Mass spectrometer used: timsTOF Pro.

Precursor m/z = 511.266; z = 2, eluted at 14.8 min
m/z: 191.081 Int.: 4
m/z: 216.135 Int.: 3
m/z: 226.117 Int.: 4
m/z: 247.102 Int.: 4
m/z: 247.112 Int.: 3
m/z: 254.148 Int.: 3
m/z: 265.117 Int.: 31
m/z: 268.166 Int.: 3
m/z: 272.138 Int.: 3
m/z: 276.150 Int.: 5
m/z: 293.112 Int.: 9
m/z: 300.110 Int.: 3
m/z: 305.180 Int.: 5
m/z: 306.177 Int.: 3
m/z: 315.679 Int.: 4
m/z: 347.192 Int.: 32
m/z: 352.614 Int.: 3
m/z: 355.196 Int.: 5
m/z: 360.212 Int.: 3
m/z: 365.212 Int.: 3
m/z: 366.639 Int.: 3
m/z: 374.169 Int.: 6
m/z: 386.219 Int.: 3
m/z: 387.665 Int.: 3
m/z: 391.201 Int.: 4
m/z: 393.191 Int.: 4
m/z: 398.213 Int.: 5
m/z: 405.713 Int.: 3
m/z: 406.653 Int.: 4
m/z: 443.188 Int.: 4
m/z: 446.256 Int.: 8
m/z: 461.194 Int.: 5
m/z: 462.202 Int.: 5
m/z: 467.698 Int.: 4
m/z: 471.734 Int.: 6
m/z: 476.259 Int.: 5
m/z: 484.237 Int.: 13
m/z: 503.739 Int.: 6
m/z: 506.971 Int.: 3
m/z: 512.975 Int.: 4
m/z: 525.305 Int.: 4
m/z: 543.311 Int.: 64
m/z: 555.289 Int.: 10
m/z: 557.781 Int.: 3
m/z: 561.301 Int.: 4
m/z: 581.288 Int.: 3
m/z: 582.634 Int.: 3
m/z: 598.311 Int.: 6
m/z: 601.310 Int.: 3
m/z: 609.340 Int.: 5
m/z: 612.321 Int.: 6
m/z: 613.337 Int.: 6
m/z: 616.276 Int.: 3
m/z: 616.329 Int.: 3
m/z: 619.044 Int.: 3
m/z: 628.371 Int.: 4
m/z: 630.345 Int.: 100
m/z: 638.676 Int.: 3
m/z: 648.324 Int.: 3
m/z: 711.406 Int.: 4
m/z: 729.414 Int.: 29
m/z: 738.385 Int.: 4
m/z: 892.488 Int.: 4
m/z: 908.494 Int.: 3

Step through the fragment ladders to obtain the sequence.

Converting the precursor at m/z 511.266 (2+) to neutral mass gives 1020.517 Da.

In the y series, reading runs from the C-terminus and begins at water plus a proton (19.018):
y 347.192: +328.174 = a gap that this step does not resolve
y 446.256: +99.064 = V
y 543.311: +97.055 = P
y 630.345: +87.034 = S
y 729.414: +99.069 = V
y 892.488: +163.074 = Y
Spacing between the final y ion and MH+: 129.04 = E

From these steps alone: EYVSPV(328.174 Da).

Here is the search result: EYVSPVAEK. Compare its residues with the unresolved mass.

Gap 328.174 -> AEK (328.175)
The peptide's calculated mass is 1020.513 Da.

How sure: very high, 99%
Assigned peaks:
347.19: y3+ +AEK
446.26: y4+ +V
543.31: y5+ +P
630.35: y6+ +S
315.68: y6++
729.41: y7+ +V
365.21: y7++
892.49: y8+ +Y
293.11: b2+ +EY
525.31: y5-H2O+
711.41: y7-H2O+
374.17: b3-H2O+
461.19: b4-H2O+
265.12: a2+
268.17: internal PVA
355.20: internal SPVA